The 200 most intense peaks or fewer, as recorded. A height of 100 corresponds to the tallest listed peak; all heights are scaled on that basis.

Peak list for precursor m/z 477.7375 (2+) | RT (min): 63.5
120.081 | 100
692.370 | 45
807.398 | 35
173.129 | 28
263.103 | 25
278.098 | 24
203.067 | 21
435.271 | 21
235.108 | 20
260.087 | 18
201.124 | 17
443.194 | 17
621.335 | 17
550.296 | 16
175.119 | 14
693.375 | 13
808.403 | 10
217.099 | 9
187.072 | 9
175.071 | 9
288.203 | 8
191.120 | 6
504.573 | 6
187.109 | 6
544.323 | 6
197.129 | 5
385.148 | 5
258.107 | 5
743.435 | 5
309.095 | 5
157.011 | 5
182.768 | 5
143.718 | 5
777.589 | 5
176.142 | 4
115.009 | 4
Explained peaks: 175.119 (y1), 288.203 (y2), 435.271 (y3), 550.296 (y4), 621.335 (y5), 692.370 (y6), 807.398 (y7), 263.103 (b2), 235.108 (a2), 187.072 (int DA), 258.107 (int DAA), 120.081 (imm. F), 693.375 (y6 13C), 808.403 (y7 13C)
Proposed peptide: FDAADFIR - confident
Modifications: none | Error: -0.2 ppm | Share of listed intensity explained: 61% | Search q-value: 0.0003 | Organism: Homo sapiens | Observed mass: 953.460 Da | Termini: one end was not made by the enzyme | Order not fixed by the main ion series: none

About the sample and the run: Sample origin: Homo sapiens. Sample details: material: laser-microdissected kidney biopsy tissue (FFPE); clinical group: idiopathic nephrotic syndrome. Enzyme used for proteolysis: trypsin. Run on Orbitrap Exploris 480, fragmented with HCD.